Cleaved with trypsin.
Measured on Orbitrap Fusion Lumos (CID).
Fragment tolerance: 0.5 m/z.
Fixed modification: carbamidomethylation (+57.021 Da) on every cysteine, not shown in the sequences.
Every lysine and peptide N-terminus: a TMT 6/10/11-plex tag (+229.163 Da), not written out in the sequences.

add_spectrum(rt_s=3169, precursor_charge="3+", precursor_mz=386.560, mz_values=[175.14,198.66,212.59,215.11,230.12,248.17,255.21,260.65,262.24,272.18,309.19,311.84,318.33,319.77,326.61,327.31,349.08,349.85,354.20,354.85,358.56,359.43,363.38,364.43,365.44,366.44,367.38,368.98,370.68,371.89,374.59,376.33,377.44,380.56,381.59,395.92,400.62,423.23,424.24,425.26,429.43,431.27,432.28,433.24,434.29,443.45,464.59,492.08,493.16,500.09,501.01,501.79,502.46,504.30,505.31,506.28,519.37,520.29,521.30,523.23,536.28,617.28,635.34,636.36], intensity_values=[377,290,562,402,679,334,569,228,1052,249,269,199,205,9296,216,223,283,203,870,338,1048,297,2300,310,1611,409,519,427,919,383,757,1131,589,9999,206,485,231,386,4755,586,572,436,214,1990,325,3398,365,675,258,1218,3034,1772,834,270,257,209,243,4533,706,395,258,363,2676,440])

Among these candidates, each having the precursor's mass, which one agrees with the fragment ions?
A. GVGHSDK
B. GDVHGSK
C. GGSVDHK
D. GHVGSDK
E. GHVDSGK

GHVDSGK, listed as E.

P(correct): 95%
Peak identities: b3²⁺ at 262.24, b4²⁺ at 319.77, b5-H2O²⁺ at 354.20, b5²⁺ at 363.38, y1 at 376.33, precursor-H2O³⁺ at 380.56, b2 at 424.24, b2 isotope at 425.26, y2 at 433.24, y2 isotope at 434.29, y3 at 520.29, y3 isotope at 521.30, b3 at 523.23, y4 at 635.34, y4 isotope at 636.36